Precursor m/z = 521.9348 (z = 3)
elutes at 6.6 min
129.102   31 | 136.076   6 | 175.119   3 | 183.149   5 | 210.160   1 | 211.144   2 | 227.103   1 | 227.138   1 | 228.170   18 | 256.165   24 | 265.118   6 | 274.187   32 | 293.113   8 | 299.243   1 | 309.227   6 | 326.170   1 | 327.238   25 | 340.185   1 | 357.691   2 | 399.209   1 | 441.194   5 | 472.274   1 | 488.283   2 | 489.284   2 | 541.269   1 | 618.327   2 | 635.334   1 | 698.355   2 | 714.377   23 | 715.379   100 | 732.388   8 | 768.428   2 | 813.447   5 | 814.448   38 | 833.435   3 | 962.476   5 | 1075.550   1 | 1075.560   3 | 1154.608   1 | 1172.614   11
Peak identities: immonium Y (136.076), y1 (175.119), a2 (265.118), b2 (293.113), internal-EVP (326.170), internal-PLE (340.185), y6-H2O(2+) (357.691), y3 (399.209), y5 (635.334), y6-H2O (714.377), y6 (732.388), y7 (833.435), y8 (962.476), y9 (1075.560), y10-H2O (1154.608), y10 (1172.614)
Peptide call: YEVPLETPHVHSR (near certain)
PTMs: none
Calculated monoisotopic mass: 1562.7841 Da
Mass error: -1.0 ppm
Matched intensity: 21%
Bonds covered: 9 of 12
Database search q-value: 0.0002
Order not fixed by the main ion series: Y1-E2, H9-V10, H11-S12

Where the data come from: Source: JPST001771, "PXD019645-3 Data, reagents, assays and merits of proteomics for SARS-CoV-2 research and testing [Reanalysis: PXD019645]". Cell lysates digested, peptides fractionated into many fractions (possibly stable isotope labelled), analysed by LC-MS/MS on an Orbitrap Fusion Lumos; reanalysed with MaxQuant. Experimental condition: material: cells. Proteins were proteolysed with trypsin. Instrument = Orbitrap Fusion Lumos.